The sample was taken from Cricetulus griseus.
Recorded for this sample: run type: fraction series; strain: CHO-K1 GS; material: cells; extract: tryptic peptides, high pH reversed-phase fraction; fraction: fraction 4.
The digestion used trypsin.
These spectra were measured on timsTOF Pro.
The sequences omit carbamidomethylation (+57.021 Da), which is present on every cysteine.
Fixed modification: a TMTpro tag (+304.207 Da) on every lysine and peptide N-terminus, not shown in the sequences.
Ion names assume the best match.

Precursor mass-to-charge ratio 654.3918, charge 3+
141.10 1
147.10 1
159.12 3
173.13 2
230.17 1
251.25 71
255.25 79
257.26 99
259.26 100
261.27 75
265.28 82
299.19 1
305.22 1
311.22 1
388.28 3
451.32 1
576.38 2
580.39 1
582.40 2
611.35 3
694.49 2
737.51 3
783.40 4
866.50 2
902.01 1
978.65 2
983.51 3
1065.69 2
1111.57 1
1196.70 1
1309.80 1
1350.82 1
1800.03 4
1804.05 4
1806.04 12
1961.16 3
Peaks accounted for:
| m/z | ion |
|---|---|
| 451.32 | y1 |
| 611.35 | y2 |
| 783.40 | y4 |
| 983.51 | y6 |
| 1111.57 | y7 |
| 737.51 | b1 |
| 1065.69 | b4 |
| 1350.82 | b7 |
| 1961.16 | p |
| 305.22 | cleaved tag |
Proposed peptide: KIQSLGDCK - probable
Formula: C67[13C]21H152N16[15N]6O24S | Calculated monoisotopic mass: 1960.1597 Da | Cleavages seen: 7 of 8 | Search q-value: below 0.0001 | Source protein: Alanine--tRNA ligase (Aars1, G3IG23) | Position in protein: 396-404 | Protein's organism: Cricetulus griseus